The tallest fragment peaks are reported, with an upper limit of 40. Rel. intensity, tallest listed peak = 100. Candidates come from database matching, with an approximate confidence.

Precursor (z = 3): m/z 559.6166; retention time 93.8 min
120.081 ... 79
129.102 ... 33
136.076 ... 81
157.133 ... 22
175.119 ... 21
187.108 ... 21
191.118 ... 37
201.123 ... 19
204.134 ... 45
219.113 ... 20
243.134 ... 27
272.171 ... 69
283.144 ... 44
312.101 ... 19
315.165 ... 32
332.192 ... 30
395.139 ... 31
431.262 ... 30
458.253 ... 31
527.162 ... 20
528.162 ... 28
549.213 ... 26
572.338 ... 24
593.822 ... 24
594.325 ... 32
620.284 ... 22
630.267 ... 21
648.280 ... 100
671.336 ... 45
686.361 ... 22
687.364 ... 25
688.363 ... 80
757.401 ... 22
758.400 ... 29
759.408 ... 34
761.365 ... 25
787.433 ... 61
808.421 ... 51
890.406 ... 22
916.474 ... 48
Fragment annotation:
204.134  y2 +GK
332.192  y3 +Q
431.262  y4 +V
688.363  y6 +QE
787.433  y7 +V
916.474  y8 +E
395.139  b3 +C(+57.02)FS
549.213  b5 +PG
648.280  b6 +V
761.365  b7 +I
890.406  b8 +E
129.102  y1-H2O
187.108  y2-NH3
315.165  y3-NH3
671.336  y6-NH3
630.267  b6-H2O
620.284  a6
243.134  internal IE
120.081  imm(F)
Best hit: C(+57.02)FSPGVIEVQEVQGK
Confidence in the match: 99%
Not ruled out: nothing close
Theoretical neutral mass: 1675.8240 Da | Intensity explained: 54% | Source protein: DNA-directed RNA polymerases I and III subunit RPAC1 (POLR1C, O15160) | Protein positions: 256-270 | Species: Homo sapiens

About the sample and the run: Material from Homo sapiens was analysed. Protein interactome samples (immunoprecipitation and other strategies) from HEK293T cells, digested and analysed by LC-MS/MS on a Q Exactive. Recorded for this sample: strain: HEK293T; material: cells. Proteolysis: trypsin. How were the ions fragmented? By HCD.